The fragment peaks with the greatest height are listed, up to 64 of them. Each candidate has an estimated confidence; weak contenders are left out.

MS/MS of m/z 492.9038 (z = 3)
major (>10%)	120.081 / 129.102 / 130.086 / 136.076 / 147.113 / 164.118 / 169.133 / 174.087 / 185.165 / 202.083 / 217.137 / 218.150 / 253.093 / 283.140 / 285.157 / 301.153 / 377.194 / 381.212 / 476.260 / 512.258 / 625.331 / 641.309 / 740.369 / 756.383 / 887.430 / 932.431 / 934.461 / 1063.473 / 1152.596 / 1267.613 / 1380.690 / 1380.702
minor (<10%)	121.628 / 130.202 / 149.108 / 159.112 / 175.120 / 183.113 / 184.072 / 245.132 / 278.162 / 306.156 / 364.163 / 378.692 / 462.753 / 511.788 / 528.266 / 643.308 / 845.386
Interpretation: NSVLMSGFPHEMK
Confidence in the match: 65%
Could also be: NSVIMSGFPHEMK (prob. 35%)
Neutral mass: 1475.690 Da
Assigned peaks, taking the likeliest candidate: 120.081 imm F; 129.102 y1-H2O; 130.086 y1-NH3; 147.113 y1; 174.087 a2; 184.072 b2-H2O; 202.083 b2; 283.140 b3-H2O; 301.153 b3; 364.163 int. PHE; 641.309 y5; 932.431 y8; 1063.473 y9

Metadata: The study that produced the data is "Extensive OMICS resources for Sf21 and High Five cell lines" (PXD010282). Organisms in this study: Spodoptera frugiperda and Trichoplusia ni. The sample: strain: High Five; material: cells; extract: tryptic peptides, high pH reversed-phase prefractionated; method: MaxQuant Andromeda peak list, HCD FTMS. The peptides result from digestion with trypsin. Peaks come from MaxQuant's processed lists, in which most multiply charged fragments are given as 1+.